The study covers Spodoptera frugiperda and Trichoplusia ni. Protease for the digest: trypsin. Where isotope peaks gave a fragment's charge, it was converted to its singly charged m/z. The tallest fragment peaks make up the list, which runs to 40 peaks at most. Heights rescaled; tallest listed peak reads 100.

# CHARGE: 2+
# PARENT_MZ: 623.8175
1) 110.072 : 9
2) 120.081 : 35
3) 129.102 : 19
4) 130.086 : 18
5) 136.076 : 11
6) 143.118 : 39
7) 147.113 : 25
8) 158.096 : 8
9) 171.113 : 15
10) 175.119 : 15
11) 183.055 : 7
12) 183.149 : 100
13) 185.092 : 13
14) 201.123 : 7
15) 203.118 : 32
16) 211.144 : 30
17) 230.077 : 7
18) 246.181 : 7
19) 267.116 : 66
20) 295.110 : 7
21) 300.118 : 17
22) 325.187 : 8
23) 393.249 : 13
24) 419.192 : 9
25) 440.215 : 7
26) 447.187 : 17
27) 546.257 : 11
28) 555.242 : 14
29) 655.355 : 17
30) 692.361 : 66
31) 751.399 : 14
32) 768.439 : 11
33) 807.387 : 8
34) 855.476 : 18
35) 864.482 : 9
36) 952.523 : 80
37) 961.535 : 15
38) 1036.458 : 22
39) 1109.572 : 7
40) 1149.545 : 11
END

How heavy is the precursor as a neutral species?
The value is 1245.620 Da, the product of (m/z − 1.00728) and 2.

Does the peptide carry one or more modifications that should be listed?
Yes, modified as follows: oxidation on M1.

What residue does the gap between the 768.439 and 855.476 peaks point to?
Observed 87.037, residue mass 87.032, matched to serine (S).

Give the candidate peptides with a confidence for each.
M(ox)FPSLGFLYR, 0.99

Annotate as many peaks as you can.
mz,ion
952.523,y8
267.116,a2
120.081,imm F
855.476,y7
655.355,y5
175.119,y1
768.439,y6
136.076,imm Y
295.110,b2

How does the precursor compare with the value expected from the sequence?
Error -0.9 ppm vs. calculated m/z 623.8181.

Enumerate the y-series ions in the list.
y1, y5, y6, y7 and y8.